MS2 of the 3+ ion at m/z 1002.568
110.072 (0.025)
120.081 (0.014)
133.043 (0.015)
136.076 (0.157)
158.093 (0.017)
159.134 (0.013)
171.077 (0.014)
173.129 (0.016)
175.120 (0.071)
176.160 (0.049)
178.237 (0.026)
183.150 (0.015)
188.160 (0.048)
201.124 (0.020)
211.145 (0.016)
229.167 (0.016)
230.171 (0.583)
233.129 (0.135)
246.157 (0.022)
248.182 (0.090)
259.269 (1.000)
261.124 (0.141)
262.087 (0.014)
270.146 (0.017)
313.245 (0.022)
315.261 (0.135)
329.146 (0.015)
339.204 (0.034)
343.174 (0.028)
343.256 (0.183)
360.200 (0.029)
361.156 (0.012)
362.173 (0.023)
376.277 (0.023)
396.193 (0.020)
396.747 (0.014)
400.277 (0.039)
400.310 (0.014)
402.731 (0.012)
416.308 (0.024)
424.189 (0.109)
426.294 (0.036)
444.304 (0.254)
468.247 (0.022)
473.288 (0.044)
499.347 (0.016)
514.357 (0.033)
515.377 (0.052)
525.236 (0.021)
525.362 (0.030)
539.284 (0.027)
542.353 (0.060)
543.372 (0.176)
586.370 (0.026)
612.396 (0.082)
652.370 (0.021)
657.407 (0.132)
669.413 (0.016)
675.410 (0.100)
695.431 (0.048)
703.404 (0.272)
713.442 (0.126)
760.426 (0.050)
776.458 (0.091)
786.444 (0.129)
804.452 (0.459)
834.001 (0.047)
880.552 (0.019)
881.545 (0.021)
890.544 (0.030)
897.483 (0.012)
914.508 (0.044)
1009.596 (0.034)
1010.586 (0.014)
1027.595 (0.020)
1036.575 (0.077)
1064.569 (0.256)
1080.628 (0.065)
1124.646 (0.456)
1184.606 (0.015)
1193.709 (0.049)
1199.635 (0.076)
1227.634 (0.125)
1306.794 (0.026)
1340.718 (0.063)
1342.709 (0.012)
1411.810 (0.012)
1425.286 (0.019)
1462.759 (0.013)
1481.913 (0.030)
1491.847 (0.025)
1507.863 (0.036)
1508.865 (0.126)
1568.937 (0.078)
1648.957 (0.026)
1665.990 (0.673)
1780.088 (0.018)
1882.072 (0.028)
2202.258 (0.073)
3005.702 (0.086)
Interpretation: [TMT6plex]-LTVC[Carbamidomethyl]TPYYIPSK[TMT6plex]PLQEALINAR
Posterior probability: 99%
Modified residues: a TMT 6/10/11-plex tag on the N-terminus, carbamidomethylation on C4 and a TMT 6/10/11-plex tag on K12
Backbone bonds with an ion: 20 of 21
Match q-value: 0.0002
Neutral mass: 3004.682 Da
Explained peaks: {"y1": 175.120, "y2": 246.157, "y3": 360.200, "y4": 473.288, "y5": 586.370, "y6": 657.407, "y7": 786.444, "y8": 914.508, "y9": 1027.595, "y10": 1124.646, "y11": 1481.913, "y12": 1568.937, "y13": 1665.990, "y17": 2202.258, "b1": 343.256, "b2": 444.304, "b3": 543.372, "b4": 703.404, "b5": 804.452, "b7": 1064.569, "b8": 1227.634, "b9": 1340.718, "b12": 1882.072, "y1-NH3": 158.093, "y3-NH3": 343.174, "y8-NH3": 897.483, "y12-NH3++": 776.458, "y13-NH3": 1648.957, "b2-H2O": 426.294, "b3-H2O": 525.362, "a1": 315.261, "a2": 416.308, "a3": 515.377, "a4": 675.410, "a7": 1036.575, "a8": 1199.635, "precursor": 3005.702, "int. TV-CO": 173.129, "int. IP-CO": 183.150, "int. TV": 201.124, "int. IP": 211.145, "int. PY-CO": 233.129, "int. PY": 261.124, "int. C[Carbamidomethyl]T": 262.087, "int. QEA": 329.146, "int. PLQ": 339.204, "int. TVC[Carbamidomethyl]": 361.156, "int. TPY": 362.173, "int. PYY": 424.189, "int. PLQE": 468.247, "int. TPYY": 525.236, "int. PLQEA": 539.284, "int. PSK[TMT6plex]": 542.353, "int. PLQEAL": 652.370, "int. PSK[TMT6plex]PLQ": 880.552, "imm C(cam)": 133.043, "imm Y": 136.076, "tag ion": 230.171}

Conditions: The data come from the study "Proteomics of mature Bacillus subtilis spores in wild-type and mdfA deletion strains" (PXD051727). The sample material stems from Bacillus subtilis PY79. Sample details: strain: PY79; material: mature spores; extract: high pH reversed-phase peptide fraction; fraction: 7. Digestion of the proteins employed trypsin. Analysis was carried out on Orbitrap Fusion.